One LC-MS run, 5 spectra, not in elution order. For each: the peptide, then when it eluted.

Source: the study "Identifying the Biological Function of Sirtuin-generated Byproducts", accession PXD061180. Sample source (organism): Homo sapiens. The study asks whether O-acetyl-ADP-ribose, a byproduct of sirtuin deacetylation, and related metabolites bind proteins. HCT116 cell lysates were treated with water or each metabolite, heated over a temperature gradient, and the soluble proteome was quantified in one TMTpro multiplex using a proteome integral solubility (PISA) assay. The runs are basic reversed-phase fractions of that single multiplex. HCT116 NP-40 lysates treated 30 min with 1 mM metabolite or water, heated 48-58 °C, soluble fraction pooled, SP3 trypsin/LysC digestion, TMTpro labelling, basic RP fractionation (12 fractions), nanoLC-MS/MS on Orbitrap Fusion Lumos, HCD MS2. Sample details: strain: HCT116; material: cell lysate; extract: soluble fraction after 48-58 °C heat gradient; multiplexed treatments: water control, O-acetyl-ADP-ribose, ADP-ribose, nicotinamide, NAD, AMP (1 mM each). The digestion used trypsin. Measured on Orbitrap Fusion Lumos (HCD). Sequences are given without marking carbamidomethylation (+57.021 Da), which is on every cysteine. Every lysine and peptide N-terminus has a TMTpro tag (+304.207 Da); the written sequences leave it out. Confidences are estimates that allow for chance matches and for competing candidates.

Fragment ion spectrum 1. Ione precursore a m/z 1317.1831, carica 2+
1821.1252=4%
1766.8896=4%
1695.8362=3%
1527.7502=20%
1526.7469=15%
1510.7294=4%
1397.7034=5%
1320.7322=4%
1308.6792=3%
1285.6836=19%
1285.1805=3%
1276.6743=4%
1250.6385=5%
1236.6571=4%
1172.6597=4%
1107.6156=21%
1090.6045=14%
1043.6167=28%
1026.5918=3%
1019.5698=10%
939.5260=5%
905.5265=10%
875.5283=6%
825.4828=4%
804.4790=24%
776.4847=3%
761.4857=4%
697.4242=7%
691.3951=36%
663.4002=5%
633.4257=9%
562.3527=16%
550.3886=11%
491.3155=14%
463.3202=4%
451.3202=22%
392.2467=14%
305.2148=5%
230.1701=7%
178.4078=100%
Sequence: SVAEITNACFEPANQM(ox)VK
Est. probability: 99%
Next best: none in contention
Interpreted peaks: 305.2148 [cleaved tag] | 392.2467 [b1] | 451.3202 [y1] | 463.3202 [a2] | 491.3155 [b2] | 550.3886 [y2] | 562.3527 [b3] | 633.4257 [y3-CH4SO] | 663.4002 [a4] | 691.3951 [b4] | 697.4242 [y3] | 761.4857 [y4-CH4SO] | 776.4847 [a5] | 804.4790 [b5] | 825.4828 [y4] | 875.5283 [y5-CH4SO] | 905.5265 [b6] | 939.5260 [y5] | 1019.5698 [b7] | 1043.6167 [y7-CH4SO] | 1090.6045 [b8] | 1107.6156 [y7] | 1172.6597 [y8-CH4SO] | 1236.6571 [y8] | 1250.6385 [b9] | 1285.1805 [prec-CH4SO²⁺] | 1308.6792 [prec-NH3²⁺] | 1397.7034 [b10] | 1526.7469 [b11] | 1527.7502 [b11 iso1]
RT (min): 50.1

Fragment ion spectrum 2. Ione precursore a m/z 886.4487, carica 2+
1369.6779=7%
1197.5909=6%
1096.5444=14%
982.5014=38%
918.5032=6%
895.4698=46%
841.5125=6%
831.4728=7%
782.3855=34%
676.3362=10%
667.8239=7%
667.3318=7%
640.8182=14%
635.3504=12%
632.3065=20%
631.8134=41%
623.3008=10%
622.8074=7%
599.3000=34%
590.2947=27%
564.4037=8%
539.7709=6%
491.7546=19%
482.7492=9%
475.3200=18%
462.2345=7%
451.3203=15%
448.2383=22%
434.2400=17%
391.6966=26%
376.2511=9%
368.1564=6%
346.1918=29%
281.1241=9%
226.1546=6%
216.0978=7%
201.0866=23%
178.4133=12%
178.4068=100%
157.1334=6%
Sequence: AVCM(ox)LSNTTAIAEA
Est. probability: 99%
Next best: none in contention
Interpreted peaks: 201.0866 [y2-H2O] | 376.2511 [b1] | 475.3200 [b2] | 635.3504 [b3] | 782.3855 [b4] | 831.4728 [b5-CH4SO] | 895.4698 [b5] | 918.5032 [b6-CH4SO] | 982.5014 [b6] | 1096.5444 [b7] | 1197.5909 [b8] | 1369.6779 [b10]
RT (min): 42.5

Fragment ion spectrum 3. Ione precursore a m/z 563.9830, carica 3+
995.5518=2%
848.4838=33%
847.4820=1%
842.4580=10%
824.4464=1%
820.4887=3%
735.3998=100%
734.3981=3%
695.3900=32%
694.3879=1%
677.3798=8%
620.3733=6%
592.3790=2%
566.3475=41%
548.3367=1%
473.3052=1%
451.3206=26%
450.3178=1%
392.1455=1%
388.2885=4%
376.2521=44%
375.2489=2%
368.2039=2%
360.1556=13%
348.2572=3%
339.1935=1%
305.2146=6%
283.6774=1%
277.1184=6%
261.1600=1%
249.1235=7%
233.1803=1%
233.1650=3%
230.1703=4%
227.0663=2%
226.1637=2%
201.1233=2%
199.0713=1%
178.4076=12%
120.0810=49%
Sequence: APFDLFEN(deam)K
Est. probability: 99%
Next best: none in contention
Interpreted peaks: 120.0810 [immonium F] | 226.1637 [y1²⁺] | 233.1650 [internal-LF-CO] | 249.1235 [internal-FE-CO] | 261.1600 [internal-LF] | 277.1184 [internal-FE] | 283.6774 [y2²⁺] | 305.2146 [cleaved tag] | 339.1935 [y3-H2O²⁺] | 348.2572 [a1] | 360.1556 [internal-PFD] | 376.2521 [b1] | 392.1455 [internal-FEN(deam)] | 451.3206 [y1] | 473.3052 [b2] | 548.3367 [y2-H2O] | 566.3475 [y2] | 592.3790 [a3] | 620.3733 [b3] | 677.3798 [y3-H2O] | 695.3900 [y3] | 735.3998 [b4] | 820.4887 [a5] | 824.4464 [y4-H2O] | 842.4580 [y4] | 848.4838 [b5] | 995.5518 [b6]
RT (min): 83.2

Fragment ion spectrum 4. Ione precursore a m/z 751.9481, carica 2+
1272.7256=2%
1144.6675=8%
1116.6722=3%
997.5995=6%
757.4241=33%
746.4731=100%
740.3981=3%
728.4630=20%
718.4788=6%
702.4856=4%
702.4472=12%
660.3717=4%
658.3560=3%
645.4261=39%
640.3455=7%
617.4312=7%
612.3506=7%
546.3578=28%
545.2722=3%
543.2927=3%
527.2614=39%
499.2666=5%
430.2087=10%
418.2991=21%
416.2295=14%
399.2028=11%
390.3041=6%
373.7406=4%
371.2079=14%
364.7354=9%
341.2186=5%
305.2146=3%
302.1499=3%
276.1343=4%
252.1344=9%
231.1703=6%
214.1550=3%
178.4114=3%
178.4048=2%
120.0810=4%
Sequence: IQVTPPGFQLV
Est. probability: 99%
Next best: none in contention
Interpreted peaks: 120.0810 [immonium F] | 231.1703 [y2] | 252.1344 [internal-PPG] | 276.1343 [internal-FQ] | 302.1499 [internal-PGF] | 305.2146 [cleaved tag] | 341.2186 [y3-H2O] | 390.3041 [a1] | 399.2028 [internal-PPGF] | 418.2991 [b1] | 430.2087 [internal-PGFQ] | 527.2614 [internal-PPGFQ] | 543.2927 [internal-PGFQL] | 546.3578 [b2] | 617.4312 [a3] | 640.3455 [internal-PPGFQL] | 645.4261 [b3] | 660.3717 [y6] | 718.4788 [a4] | 728.4630 [b4-H2O] | 740.3981 [y7-NH3] | 746.4731 [b4] | 757.4241 [y7] | 997.5995 [b7] | 1116.6722 [a8] | 1144.6675 [b8] | 1272.7256 [b9]
RT (min): 84.6

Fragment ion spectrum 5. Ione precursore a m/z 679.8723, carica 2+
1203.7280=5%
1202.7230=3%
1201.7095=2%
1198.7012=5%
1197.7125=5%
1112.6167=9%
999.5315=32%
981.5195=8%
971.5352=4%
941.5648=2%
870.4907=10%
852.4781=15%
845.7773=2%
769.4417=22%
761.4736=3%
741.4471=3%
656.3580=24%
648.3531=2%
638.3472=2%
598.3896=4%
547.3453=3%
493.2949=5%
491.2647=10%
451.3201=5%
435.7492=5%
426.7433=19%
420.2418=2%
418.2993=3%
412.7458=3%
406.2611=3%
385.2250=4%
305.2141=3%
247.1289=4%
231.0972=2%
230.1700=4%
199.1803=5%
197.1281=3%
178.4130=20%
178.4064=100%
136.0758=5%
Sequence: TSYLTELID
Est. probability: 99%
Next best: none in contention
Interpreted peaks: 136.0758 [immonium Y] | 247.1289 [y2] | 305.2141 [cleaved tag] | 406.2611 [b1] | 493.2949 [b2] | 638.3472 [b3-H2O] | 656.3580 [b3] | 741.4471 [a4] | 769.4417 [b4] | 852.4781 [b5-H2O] | 870.4907 [b5] | 971.5352 [a6] | 981.5195 [b6-H2O] | 999.5315 [b6] | 1112.6167 [b7]
RT (min): 81.1